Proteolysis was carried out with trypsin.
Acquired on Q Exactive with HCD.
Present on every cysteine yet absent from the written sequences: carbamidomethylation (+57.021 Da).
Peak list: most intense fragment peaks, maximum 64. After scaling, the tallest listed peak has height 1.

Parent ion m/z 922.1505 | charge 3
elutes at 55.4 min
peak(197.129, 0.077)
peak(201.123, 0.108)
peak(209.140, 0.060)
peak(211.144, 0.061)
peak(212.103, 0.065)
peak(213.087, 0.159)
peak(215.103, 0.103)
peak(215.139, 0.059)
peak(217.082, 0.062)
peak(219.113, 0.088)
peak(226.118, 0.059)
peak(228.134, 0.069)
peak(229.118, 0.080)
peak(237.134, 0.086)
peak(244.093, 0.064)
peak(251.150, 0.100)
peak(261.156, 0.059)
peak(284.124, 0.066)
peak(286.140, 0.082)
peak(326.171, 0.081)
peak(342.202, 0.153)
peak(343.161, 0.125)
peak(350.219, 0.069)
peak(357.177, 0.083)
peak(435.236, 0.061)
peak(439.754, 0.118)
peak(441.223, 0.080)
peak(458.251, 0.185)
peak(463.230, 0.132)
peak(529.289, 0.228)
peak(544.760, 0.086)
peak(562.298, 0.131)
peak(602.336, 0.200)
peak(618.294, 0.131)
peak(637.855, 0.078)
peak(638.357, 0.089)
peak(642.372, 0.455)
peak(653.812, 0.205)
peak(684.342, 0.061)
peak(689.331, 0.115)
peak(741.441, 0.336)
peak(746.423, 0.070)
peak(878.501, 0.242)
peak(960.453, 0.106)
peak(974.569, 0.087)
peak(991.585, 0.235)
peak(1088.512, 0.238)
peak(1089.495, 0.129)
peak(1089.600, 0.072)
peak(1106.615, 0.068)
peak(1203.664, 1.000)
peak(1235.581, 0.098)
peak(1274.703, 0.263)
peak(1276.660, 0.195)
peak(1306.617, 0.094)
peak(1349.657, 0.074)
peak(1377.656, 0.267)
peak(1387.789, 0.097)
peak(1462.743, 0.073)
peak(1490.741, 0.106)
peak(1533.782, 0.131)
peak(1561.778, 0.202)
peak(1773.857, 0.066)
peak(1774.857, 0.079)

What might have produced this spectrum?
1) GNDQIRFEGAFAALAPDLHVIAPWR, 99%

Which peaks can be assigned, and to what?
201.123 [internal-DL-CO], 209.140 [internal-HV-CO], 213.087 [internal-PD], 219.113 [internal-AF], 229.118 [internal-DL], 237.134 [internal-HV], 244.093 [internal-DQ], 251.150 [internal-LH], 284.124 [internal-APD], 326.171 [internal-PDL], 350.219 [internal-LHV], 357.177 [internal-DQI], 439.754 [y7(2+)], 441.223 [y3-NH3], 458.251 [y3], 463.230 [internal-PDLH], 529.289 [y4], 544.760 [b10(2+)], 562.298 [internal-PDLHV], 602.336 [y10(2+)], 618.294 [b11(2+)], 637.855 [y11(2+)], 638.357 [y11(2+) iso1], 642.372 [y5], 653.812 [b12(2+)], 684.342 [b6], 689.331 [b13(2+)], 741.441 [y6], 878.501 [y7], 960.453 [b8], 991.585 [y8], 1088.512 [b10], 1106.615 [y9], 1203.664 [y10], 1235.581 [b11], 1274.703 [y11], 1306.617 [b12], 1349.657 [a13], 1377.656 [b13], 1387.789 [y12], 1462.743 [a14], 1490.741 [b14], 1533.782 [a15], 1561.778 [b15], 1773.857 [b17], 1774.857 [b17 iso1]

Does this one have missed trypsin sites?
1, on the C-terminal side of R6.